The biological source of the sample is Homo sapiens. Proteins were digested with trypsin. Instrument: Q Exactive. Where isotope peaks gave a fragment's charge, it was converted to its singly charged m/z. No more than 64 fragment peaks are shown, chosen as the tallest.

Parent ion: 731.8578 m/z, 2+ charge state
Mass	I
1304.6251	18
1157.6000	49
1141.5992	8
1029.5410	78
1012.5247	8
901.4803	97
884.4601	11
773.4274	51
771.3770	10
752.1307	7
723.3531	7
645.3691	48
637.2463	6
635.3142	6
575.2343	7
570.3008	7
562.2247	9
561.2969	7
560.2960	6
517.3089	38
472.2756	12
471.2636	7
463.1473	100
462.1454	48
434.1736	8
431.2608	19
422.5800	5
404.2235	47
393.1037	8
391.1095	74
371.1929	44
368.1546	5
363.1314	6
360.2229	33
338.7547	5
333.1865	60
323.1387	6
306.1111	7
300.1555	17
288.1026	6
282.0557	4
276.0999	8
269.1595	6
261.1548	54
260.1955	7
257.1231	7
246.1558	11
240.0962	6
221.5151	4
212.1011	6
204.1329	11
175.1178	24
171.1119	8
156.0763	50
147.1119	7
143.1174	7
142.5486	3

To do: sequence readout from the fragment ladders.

The precursor m/z of 731.8578 at charge 2+ translates to a neutral mass of 1461.701 Da.

y series from the C-terminal end, starting value H2O + H+ (19.018):
y1 175.1178: +156.1000 = R
y2 246.1558: +71.0380 = A
y3 333.1865: +87.0307 = S
y4 404.2235: +71.0370 = A
y5 517.3089: +113.0854 = L/I
y6 645.3691: +128.0602 = Q
y7 773.4274: +128.0583 = Q
y8 901.4803: +128.0529 = Q
y9 1029.5410: +128.0607 = Q
y10 1157.6000: +128.0590 = Q
y11 1304.6251: +147.0251 = M(+15.99)
Beyond the last y ion, up to the whole peptide (MH+): 158.08 = a gap, perhaps A + S, or G + T

Stepping through the b ions from the N-terminus, beginning from a proton (1.007):
b(n) 306.1111: +305.1038 = a gap that this step does not resolve
b(n) 434.1736: +128.0625 = Q
b(n) 562.2247: +128.0511 = Q

Combined: <gap 158.08>M(+15.99)QQQQQLASAR. These steps give only the mass of each gap. Mass does not tell L from I, so L stands for either.

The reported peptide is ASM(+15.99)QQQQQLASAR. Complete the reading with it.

158.08 = AS (calculated 158.069)
The peptide's calculated mass is 1461.699 Da.

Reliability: high, 99%
Identified fragments:
y1	175.1178
y2	246.1558
y3	333.1865
y4	404.2235
y5	517.3089
y6	645.3691
y7	773.4274
y8	901.4803
y9	1029.5410
y10	1157.6000
y11	1304.6251
b3	306.1111
b4	434.1736
b5	562.2247
y8-NH3	884.4601
y9-NH3	1012.5247
y10-H2O++	570.3008
b3-H2O	288.1026
p-NH3++	723.3531
QQ internal	257.1231
M(+15.99)Q internal	276.0999
SM(+15.99)Q internal	363.1314